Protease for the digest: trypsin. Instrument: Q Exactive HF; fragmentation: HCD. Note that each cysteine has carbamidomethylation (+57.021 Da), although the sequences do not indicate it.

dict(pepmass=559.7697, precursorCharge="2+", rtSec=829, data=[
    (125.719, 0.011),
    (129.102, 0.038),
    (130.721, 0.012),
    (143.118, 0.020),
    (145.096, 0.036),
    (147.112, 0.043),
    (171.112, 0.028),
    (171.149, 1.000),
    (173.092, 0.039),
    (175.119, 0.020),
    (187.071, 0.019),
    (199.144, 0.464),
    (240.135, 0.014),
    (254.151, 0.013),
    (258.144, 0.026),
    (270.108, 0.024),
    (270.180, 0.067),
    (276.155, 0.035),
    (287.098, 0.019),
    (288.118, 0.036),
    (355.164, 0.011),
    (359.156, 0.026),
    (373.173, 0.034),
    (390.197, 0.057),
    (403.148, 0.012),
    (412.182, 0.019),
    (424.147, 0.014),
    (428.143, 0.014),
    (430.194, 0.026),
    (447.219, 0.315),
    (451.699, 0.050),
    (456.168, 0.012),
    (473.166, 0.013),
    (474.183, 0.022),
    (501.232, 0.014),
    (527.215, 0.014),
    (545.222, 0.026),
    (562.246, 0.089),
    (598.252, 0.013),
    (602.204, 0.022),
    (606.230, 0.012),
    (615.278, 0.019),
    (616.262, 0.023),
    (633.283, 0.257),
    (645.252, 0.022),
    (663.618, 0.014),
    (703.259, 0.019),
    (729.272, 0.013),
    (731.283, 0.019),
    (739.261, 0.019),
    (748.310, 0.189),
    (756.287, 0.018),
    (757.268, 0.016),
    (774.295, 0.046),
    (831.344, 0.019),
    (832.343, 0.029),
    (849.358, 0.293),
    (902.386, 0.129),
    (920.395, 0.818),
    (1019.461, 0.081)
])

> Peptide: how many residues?
11 residues in total.

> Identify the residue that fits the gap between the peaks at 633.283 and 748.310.
Measured gap 115.027 versus residue mass 115.027: a match to aspartate (D).

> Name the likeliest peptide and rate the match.
VVATDADGNEK - 99%

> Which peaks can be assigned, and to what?
171.149 (a2); 920.395 (y9); 199.144 (b2); 447.219 (y4); 849.358 (y8); 633.283 (y6); 748.310 (y7); 902.386 (y9-H2O); 562.246 (y5); 1019.461 (y10); 270.180 (b3); 390.197 (y3); 451.699 (y9-H2O^2); 147.112 (y1); 173.092 (int(AT)); 129.102 (y1-H2O); 145.096 (int(AT-CO)); 288.118 (int(ATD)); 276.155 (y2); 373.173 (y3-NH3); 171.112 (int(VA)); 258.144 (y2-H2O); 359.156 (int(ATDA)); 430.194 (y4-NH3); 545.222 (y5-NH3); 270.108 (int(ATD-H2O)); 616.262 (y6-NH3); 143.118 (int(VA-CO)); 287.098 (int(DGN)); 831.344 (y8-H2O); 731.283 (y7-NH3); 187.071 (int(DA)); 615.278 (y6-H2O); 501.232 (y10-H2O^2); 403.148 (int(TDAD))

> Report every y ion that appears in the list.
y1, y2, y3, y4, y5, y6, y7, y8, y9 and y10.

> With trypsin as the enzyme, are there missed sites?
None were missed.

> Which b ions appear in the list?
b2 and b3.